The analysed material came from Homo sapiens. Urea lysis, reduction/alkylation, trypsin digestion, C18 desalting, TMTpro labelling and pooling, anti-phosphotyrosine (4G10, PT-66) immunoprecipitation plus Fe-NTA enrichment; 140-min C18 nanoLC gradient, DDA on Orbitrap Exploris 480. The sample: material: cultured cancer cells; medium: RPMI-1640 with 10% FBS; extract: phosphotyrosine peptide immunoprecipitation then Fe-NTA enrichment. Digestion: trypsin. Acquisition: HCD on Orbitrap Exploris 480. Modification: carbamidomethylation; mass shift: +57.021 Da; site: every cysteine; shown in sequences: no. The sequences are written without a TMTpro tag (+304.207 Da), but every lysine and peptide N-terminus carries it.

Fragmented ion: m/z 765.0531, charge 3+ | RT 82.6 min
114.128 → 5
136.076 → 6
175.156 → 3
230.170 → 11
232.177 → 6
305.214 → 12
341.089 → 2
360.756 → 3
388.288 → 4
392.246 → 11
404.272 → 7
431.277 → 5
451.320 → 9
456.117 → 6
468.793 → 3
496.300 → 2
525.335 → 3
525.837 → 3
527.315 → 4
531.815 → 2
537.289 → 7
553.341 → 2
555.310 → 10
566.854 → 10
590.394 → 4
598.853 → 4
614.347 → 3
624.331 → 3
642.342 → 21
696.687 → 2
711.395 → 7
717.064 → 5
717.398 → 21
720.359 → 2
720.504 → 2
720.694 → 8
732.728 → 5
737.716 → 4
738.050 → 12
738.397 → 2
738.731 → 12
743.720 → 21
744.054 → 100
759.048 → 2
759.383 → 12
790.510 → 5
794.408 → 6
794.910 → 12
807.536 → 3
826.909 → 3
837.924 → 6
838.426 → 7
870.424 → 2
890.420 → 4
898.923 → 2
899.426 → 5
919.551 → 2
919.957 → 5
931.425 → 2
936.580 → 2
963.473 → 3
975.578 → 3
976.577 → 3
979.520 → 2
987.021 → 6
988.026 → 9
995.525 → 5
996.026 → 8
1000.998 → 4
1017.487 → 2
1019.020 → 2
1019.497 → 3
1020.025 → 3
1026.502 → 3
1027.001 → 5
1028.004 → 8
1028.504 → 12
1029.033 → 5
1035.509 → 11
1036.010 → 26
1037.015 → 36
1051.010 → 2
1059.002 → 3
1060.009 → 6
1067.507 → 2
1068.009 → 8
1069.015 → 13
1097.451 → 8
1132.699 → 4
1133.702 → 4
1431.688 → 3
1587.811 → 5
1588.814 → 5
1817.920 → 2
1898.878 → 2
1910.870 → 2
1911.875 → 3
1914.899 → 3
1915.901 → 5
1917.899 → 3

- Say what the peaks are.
  451.320,y1
720.504,y3
360.756,y3 2+
807.536,y4
404.272,y4 2+
936.580,y5
468.793,y5 2+
525.335,y6 2+
598.853,y7 2+
392.246,b1
555.310,b2
642.342,b3
1097.451,b6
590.394,y2-NH3
790.510,y4-NH3
919.551,y5-NH3
1132.699,y7-CH4SO
566.854,y7-CH4SO 2+
1587.811,y10-CH4SO
624.331,b3-H2O
527.315,a2
614.347,a3
743.720,prec-CH4SO 3+
759.048,prec-H2O 3+
759.383,prec-NH3 3+
136.076,Y immonium
305.214,tag ion
525.837,y6 2+ 13C
1133.702,y7-CH4SO 13C
1588.814,y10-CH4SO 13C

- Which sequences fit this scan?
  SYSPY(ph)DM(ox)LESIRK
ID confidence: 99%

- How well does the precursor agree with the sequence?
  The error is +0.7 ppm relative to the theoretical m/z of 765.0526.